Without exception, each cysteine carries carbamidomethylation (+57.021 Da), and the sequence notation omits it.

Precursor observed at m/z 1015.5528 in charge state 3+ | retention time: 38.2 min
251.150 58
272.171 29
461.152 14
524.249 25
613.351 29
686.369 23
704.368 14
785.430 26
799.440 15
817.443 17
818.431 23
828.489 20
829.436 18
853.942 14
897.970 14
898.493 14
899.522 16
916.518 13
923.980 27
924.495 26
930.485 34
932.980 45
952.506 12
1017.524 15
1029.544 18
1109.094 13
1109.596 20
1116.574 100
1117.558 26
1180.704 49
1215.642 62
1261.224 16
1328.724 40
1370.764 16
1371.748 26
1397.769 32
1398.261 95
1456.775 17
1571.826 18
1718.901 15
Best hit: HISGEPFDVLRGDVIASAPALAPALLSEAK
Assignment confidence: possible, 60%
Also possible: -
Observed mass: 3043.637 Da
Peaks accounted for: 251.150 b2, 524.249 b5, 818.431 b15++, 828.489 y8, 853.942 b16++, 899.522 y9, 923.980 b18-H2O++, 932.980 b18++, 1109.094 b22++, 1109.596 b22++ M+1, 1180.704 y12, 1261.224 y25++, 1397.769 y28++, 1398.261 y28++ M+1
Further peaks fit a co-eluting peptide: TVLFDGALVSVTSEPLMPR [z=2] - 272.171 y2, 613.351 y5, 704.368 b7, 817.443 b8, 916.518 b9, 1029.544 y9, 1116.574 y10, 1215.642 y11, 1328.724 y12, 1571.826 y15

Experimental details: Sample: Myxococcus xanthus DK 1622. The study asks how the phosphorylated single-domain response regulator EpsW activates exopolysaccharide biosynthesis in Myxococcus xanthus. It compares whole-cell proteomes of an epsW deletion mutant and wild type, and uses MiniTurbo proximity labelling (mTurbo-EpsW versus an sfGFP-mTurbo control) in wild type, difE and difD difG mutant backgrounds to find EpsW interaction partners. Conditions of this sample: strain: DK1622 background; material: cells. The proteins underwent trypsin digestion. Fragmentation: HCD; instrument: Orbitrap Exploris 480.